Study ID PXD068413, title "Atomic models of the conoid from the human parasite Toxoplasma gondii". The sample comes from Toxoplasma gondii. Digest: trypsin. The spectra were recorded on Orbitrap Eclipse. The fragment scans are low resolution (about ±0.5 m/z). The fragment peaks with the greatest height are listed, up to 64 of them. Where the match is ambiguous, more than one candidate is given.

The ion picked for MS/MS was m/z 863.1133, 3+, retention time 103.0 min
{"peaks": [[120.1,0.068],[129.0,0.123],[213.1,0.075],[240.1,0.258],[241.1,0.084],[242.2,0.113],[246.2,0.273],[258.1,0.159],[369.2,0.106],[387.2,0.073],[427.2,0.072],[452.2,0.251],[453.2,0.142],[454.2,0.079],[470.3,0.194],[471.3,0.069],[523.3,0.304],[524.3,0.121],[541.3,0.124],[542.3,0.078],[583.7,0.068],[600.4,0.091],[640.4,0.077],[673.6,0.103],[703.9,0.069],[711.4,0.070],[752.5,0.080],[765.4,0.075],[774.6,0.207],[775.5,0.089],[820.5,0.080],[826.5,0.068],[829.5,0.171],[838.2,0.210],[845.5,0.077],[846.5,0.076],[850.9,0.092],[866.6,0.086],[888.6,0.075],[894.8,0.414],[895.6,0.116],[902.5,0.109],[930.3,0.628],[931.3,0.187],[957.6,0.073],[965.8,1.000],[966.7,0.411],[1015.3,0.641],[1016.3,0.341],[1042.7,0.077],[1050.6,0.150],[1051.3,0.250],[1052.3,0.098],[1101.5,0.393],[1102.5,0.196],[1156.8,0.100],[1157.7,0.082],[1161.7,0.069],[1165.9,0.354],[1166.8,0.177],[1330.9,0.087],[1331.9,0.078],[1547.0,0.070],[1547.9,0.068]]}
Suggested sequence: EQETAVAALQSELDSLKTQLADAR [high, 99%]
Mods: none
Molecular formula: C108H183N31O42
Calculated monoisotopic mass: 2586.3137 Da
Precursor error: +1.7 ppm
Share of listed intensity explained: 54%
Bonds covered: 12 of 23
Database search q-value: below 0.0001
Order not shown by the fragments: E1-Q2, A5-V6, S11-E12, L13-L16, K17-T18, Q19-D22, A23-R24
Assigned peaks: 246.2 = y_2 +AR | 673.6 = y_6 | 902.5 = y_8 +KT | 1330.9 = y_12 | 1547.0 = y_14 +SE | 838.2 = y_15 2+ +Q | 894.8 = y_16 2+ +L | 930.3 = y_17 2+ +A | 965.8 = y_18 2+ +A | 1050.6 = y_20 2+ +AV | 1101.5 = y_21 2+ +T | 1165.9 = y_22 2+ +E | 258.1 = b_2 +EQ | 387.2 = b_3 +E | 1156.8 = y_22-H2O 2+ | 240.1 = b_2-H2O | 369.2 = b_3-H2O | 470.3 = b_4-H2O | 541.3 = b_5-H2O | 640.4 = b_6-H2O | 711.4 = b_7-H2O | 1015.3 = y_19 2+ or y_9 | 471.3 = b_4-H2O M+1 | 1331.9 = y_12 M+1 | 1547.9 = y_14 M+1